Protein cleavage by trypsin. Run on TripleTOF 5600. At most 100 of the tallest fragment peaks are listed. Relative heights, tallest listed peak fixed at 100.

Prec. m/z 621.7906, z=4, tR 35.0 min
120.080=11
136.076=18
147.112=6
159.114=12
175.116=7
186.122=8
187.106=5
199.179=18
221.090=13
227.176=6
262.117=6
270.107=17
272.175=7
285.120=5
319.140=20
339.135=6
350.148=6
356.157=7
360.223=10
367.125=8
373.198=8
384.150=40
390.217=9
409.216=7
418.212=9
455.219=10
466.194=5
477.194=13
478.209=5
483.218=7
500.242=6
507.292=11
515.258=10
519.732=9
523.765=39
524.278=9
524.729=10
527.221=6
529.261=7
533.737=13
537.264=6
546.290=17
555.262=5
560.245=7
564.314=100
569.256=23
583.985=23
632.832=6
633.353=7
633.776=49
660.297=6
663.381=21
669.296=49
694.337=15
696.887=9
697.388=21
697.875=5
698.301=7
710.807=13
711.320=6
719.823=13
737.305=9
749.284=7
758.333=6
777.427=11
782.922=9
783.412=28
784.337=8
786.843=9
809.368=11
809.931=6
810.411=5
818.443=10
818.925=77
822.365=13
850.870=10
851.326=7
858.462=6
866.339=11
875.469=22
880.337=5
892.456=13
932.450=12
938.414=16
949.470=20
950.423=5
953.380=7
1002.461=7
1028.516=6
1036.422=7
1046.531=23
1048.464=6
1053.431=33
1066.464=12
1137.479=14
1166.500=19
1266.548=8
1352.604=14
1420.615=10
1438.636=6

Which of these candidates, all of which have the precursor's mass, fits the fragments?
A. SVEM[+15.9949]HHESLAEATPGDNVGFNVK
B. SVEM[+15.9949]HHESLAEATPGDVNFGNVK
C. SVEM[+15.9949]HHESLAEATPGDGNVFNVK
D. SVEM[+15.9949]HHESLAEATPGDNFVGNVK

A. Count of matched b and y ions: 25 for A, 23 for B, 23 for C and 23 for D.

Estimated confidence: 0.99
Annotated peaks: 120.080 imm. F | 147.112 y1 | 159.114 a2 | 187.106 b2 | 262.117 FN internal | 270.107 PGD internal | 319.140 GFN internal | 356.157 b9 3+ | 360.223 y3 | 384.150 PGDN internal | 418.212 NVGF internal | 477.194 b8 2+ | 483.218 PGDNV internal | 507.292 y4 | 515.258 y10-NH3 2+ | 523.765 y10 2+ | 524.729 b9-H2O 2+ | 533.737 b9 2+ | 560.245 b10-H2O 2+ | 564.314 y5 | 569.256 b10 2+ | 633.776 b11 2+ | 660.297 b12-H2O 2+ | 663.381 y6 | 669.296 b12 2+ | 710.807 b13-H2O 2+ | 719.823 b13 2+ | 737.305 b6 | 777.427 y7 | 866.339 b7 | 892.456 y8 | 932.450 y9-NH3 | 949.470 y9 | 953.380 b8 | 1002.461 b9-CH4SO | 1028.516 y10-H2O | 1046.531 y10 | 1048.464 b9-H2O | 1066.464 b9 | 1137.479 b10 | 1266.548 b11 | 1420.615 b13-H2O | 1438.636 b13